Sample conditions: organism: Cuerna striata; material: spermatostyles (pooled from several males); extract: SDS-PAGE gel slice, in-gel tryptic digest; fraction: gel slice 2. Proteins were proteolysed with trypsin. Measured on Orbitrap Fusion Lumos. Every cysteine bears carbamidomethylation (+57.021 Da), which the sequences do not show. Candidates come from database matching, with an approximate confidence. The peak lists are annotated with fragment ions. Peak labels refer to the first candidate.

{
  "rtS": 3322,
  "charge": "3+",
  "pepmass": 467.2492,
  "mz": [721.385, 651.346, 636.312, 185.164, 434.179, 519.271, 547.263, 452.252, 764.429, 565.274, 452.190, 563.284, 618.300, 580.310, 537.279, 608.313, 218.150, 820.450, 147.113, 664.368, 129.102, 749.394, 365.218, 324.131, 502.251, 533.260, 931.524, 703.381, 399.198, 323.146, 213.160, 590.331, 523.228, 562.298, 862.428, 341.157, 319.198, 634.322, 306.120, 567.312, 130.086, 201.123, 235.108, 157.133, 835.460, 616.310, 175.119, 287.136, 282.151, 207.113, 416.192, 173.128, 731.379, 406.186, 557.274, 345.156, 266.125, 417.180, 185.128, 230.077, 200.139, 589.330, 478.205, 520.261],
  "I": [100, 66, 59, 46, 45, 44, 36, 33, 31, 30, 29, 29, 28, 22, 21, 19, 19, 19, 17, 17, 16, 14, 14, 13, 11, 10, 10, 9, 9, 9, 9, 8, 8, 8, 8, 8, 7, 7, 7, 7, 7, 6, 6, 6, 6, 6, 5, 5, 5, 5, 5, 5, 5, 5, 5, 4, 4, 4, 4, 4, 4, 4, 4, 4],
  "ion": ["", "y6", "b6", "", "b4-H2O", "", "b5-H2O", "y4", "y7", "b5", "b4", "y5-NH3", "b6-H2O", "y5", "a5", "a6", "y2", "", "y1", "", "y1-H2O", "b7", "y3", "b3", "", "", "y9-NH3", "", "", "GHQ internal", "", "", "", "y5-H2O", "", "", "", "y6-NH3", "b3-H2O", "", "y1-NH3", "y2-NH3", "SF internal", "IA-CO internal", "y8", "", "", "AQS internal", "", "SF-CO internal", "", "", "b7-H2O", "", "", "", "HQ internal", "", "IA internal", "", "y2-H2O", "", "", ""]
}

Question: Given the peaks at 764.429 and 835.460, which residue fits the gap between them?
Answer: The observed gap, 71.031, agrees with the residue mass of alanine (A), 71.037.

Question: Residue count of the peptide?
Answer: It has 13 residues.

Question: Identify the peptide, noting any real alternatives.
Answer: EGHQIALAQSFAK
Confidence: high, 99%

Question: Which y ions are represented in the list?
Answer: y1, y2, y3, y4, y5, y6, y7 and y8.

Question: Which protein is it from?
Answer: Aspartate aminotransferase, mitochondrial (g.38568, A0A1B6ELQ9, Cuerna arida), residues 147 to 159.

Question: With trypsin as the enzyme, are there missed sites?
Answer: None were missed.

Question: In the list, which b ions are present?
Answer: b3, b4, b5, b6 and b7.